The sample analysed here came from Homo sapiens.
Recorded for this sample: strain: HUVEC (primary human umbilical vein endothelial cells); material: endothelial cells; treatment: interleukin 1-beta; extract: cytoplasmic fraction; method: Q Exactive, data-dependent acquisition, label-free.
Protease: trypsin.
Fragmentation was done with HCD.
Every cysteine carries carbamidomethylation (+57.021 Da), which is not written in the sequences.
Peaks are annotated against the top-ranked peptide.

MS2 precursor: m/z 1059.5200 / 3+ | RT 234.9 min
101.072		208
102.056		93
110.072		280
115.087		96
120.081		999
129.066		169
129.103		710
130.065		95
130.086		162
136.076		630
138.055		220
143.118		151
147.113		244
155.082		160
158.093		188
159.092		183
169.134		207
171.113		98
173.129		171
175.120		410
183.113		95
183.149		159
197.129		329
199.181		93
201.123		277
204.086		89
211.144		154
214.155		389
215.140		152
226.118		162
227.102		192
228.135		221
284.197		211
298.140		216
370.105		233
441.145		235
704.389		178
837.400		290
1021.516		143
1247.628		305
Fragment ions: {"a(1)": 101.072, "Imm-E": 102.056, "Imm-H": 110.072, "Imm-F": 120.081, "y(1)-NH3": 158.093, "Imm-W": 159.092, "y(1)": 175.120, "a(2)": 214.155, "internal PEA": 298.140, "y(7)": 837.400, "y(9)": 1021.516, "y(11)": 1247.628}
Candidate: QIPISDHWSQNLSQFFPEAISFIDEAR picked at isotope +1
Probability correct: 50%
Next best: none
Precursor neutral mass: 3175.538 Da (M+1 peak)